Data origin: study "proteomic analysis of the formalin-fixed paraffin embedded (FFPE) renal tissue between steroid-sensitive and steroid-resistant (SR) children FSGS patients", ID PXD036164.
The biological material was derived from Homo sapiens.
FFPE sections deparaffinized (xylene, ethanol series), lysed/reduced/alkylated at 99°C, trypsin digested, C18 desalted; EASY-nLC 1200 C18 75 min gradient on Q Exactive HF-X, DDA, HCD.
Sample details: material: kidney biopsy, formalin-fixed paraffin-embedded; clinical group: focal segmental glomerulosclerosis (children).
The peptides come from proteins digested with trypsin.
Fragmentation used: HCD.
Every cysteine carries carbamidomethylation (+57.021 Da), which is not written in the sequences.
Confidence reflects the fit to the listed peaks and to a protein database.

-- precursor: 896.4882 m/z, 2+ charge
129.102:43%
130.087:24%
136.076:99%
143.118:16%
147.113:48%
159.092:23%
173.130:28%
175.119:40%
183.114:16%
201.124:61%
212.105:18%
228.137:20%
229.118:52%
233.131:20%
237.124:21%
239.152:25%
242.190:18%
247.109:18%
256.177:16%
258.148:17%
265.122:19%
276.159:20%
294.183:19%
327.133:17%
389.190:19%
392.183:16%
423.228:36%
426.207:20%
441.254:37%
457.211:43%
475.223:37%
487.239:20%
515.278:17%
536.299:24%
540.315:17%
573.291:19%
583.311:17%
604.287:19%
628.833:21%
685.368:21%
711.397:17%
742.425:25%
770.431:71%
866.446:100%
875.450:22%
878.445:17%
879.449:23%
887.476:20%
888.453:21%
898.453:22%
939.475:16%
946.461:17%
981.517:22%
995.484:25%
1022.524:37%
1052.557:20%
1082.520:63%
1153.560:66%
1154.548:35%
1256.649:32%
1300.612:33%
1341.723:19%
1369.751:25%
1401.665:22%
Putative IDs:
- VRPGGGFVPNFQLFEK, probability 90%
Molecular formula: C85H126N22O21; Calculated monoisotopic mass: 1790.9468 Da; Bond coverage: 7 of 15; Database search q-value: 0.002; Taxon: Homo sapiens; Precursor neutral mass: 1790.962 Da; Cleavage: one end was not made by the enzyme
Peaks accounted for: y1-H2O (129.102); y1-NH3 (130.087); y1 (147.113); int. PGG (212.105); b2-NH3 (239.152); b2 (256.177); y2-H2O (258.148); y2 (276.159); y3 (423.228); y4 (536.299); b12++ (628.833); b13++ (685.368); b8 (770.431); precursor-H2O++ (887.476); b10 (981.517); y8 (1022.524); b12 (1256.649); b13 (1369.751)